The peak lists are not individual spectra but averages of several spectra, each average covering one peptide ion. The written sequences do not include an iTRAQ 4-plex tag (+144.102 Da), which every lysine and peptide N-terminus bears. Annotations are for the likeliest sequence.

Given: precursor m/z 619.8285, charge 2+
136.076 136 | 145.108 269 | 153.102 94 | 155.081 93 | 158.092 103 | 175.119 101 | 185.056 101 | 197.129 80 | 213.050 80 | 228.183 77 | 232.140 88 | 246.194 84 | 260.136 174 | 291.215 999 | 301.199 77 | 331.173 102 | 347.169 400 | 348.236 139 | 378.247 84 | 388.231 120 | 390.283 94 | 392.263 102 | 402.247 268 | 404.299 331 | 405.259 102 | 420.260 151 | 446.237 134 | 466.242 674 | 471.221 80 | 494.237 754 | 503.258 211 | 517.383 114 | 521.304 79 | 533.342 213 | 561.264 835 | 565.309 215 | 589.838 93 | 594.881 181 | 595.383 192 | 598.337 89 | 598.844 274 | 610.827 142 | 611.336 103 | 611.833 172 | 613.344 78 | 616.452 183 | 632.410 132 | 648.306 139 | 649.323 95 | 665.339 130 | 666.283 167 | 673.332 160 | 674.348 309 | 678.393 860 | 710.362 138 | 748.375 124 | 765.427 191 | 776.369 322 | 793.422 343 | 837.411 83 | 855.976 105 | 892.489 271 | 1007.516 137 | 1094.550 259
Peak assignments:
mz,ion
175.119,y1+
402.247,y3+
565.309,y4+
678.393,y5+
793.422,y6+
892.489,y7+
1007.516,y8+
232.140,b1+
347.169,b2+
446.237,b3+
561.264,b4+
674.348,b5+
837.411,b6+
158.092,y1-NH3+
610.827,parent-H2O++
136.076,Imm-Y
145.108,whole tag
611.336,parent-H2O++ iso1
Rank 1: SDVDLYQVR [99%]
PTMs: only the fixed ones
Formula: C51[13C]3H87N14[15N]O18
Calculated monoisotopic mass: 1237.6425 Da
Bonds covered: 7 of 8
Residues whose order the peaks leave open: Q7-V8

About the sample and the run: Taxonomy: Plasmodium falciparum. The data were collected using HCD fragmentation.